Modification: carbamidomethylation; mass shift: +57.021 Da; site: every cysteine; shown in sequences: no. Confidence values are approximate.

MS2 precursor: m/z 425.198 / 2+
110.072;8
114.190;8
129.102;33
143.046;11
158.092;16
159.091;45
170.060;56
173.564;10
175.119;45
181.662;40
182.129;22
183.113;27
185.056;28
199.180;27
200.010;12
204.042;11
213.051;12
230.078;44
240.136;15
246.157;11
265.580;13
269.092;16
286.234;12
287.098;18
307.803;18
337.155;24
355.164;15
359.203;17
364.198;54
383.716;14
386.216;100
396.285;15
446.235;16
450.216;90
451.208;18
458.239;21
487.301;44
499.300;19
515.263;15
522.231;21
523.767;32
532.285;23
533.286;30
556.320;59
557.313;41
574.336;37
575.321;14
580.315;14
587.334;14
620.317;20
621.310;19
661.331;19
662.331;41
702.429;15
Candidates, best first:
  DNGIGM[+15.9949]AR - 99%
Chemical formula: C32H56N12O13S | Calculated monoisotopic mass: 848.3811 Da | Backbone bonds with an ion: 5 of 7 | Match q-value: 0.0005 | Taxon: Mycobacterium tuberculosis | Residues whose order the peaks leave open: D1-N2, G5-M6
Assigned peaks: 158.092 = y1-NH3, 175.119 = y1, 213.051 = b2-NH3, 230.078 = b2, 246.157 = y2, 269.092 = b3-H2O, 287.098 = b3, 386.216 = y4-CH4SO, 450.216 = y4, 499.300 = y5-CH4SO, 556.320 = y6-CH4SO, 620.317 = y6

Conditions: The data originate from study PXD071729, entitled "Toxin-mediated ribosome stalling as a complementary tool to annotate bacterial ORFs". Sample source (organism): Mycobacterium tuberculosis H37Rv. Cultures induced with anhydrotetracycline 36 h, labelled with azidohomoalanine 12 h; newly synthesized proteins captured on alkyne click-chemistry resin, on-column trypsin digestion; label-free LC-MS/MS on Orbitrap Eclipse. For digestion, trypsin was used. The mass spectrometer was Orbitrap Eclipse.